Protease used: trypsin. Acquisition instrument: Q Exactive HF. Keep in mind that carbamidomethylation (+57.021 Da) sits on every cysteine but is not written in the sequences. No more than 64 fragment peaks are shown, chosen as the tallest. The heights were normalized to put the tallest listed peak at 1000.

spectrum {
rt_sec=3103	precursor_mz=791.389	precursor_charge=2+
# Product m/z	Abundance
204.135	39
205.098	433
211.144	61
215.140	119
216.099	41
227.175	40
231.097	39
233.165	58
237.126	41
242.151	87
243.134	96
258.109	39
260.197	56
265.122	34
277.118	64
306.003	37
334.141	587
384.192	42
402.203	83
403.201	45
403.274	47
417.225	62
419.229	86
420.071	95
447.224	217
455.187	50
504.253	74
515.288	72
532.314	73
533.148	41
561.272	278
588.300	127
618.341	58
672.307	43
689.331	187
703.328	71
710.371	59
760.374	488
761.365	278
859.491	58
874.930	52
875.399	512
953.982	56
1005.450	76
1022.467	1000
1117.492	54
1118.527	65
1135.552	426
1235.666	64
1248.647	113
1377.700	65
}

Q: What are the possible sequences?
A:
#1 GFELLFDAQGSQNR, 99%

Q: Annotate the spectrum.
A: b2 205.098; internal EL-28 215.140; internal SQ 216.099; internal LL 227.175; internal EL 243.134; internal FE 277.118; b3 334.141; y3 417.225; a4 419.229; b4 447.224; y4 504.253; y5 561.272; y6-17 672.307; y6 689.331; y7 760.374; y8 875.399; y9-17 1005.450; y9 1022.467; y10-17 1118.527; y10 1135.552; y11 1248.647

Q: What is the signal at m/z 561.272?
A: m/z 561.272 = y5; the last 5 residues (GSQNR), charge 1+.

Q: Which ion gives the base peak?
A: The ion y9 accounts for m/z 1022.467: the last 9 residues (FDAQGSQNR), charge 1+.

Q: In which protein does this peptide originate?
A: Apolipophorin isoform X1 (LOC113521068, A0A6J1X726), residues 1014 to 1027.

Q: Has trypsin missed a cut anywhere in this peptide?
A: None.